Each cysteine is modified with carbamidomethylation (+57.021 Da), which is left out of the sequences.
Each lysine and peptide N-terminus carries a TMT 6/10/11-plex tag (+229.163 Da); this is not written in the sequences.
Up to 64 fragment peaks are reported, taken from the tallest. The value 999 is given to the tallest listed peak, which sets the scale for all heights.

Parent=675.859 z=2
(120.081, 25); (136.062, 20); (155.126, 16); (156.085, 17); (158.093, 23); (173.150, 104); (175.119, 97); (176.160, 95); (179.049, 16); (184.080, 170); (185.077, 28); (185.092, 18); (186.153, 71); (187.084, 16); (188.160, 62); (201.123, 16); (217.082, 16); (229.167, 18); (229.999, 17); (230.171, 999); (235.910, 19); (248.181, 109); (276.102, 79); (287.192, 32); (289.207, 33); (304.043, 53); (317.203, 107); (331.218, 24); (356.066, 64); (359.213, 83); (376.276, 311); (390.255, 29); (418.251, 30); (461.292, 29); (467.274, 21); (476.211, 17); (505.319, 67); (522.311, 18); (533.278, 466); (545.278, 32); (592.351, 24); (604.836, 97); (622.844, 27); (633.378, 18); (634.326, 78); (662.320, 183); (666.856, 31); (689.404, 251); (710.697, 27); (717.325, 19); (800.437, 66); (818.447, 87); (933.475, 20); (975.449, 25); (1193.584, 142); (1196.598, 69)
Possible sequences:
#1 STDEPSEK (secure, 99%)
Elemental formula: C51[13C]8H97N11[15N]2O22; Explained intensity: 61%; Backbone bonds with an ion: 7 of 7; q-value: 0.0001; Species: Mus musculus; Residues the ladder does not order: none
Assignments:
(120.081, 25) ?; (136.062, 20) ?; (155.126, 16) ?; (156.085, 17) ?; (158.093, 23) ?; (173.150, 104) ?; (175.119, 97) ?; (176.160, 95) ?; (179.049, 16) ?; (184.080, 170) ?; (185.077, 28) ?; (185.092, 18) ?; (186.153, 71) ?; (187.084, 16) ?; (188.160, 62) ?; (201.123, 16) ?; (217.082, 16) ?; (229.167, 18) ?; (229.999, 17) ?; (230.171, 999) cleaved tag; (235.910, 19) ?; (248.181, 109) ?; (276.102, 79) ?; (287.192, 32) ?; (289.207, 33) a(1); (304.043, 53) ?; (317.203, 107) b(1); (331.218, 24) ?; (356.066, 64) ?; (359.213, 83) ?; (376.276, 311) y(1); (390.255, 29) a(2); (418.251, 30) b(2); (461.292, 29) ?; (467.274, 21) ?; (476.211, 17) ?; (505.319, 67) y(2); (522.311, 18) ?; (533.278, 466) b(3); (545.278, 32) ?; (592.351, 24) y(3); (604.836, 97) ?; (622.844, 27) ?; (633.378, 18) ?; (634.326, 78) a(4); (662.320, 183) b(4); (666.856, 31) precursor-H2O++; (689.404, 251) y(4); (710.697, 27) ?; (717.325, 19) ?; (800.437, 66) y(5)-H2O; (818.447, 87) y(5); (933.475, 20) y(6); (975.449, 25) b(7); (1193.584, 142) ?; (1196.598, 69) ?

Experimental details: The sample comes from Mus musculus. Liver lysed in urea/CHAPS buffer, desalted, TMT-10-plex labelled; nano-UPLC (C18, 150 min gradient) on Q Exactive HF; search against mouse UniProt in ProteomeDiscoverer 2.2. Experimental condition: material: liver. Digestion was done with trypsin. The measurements were made on Q Exactive HF.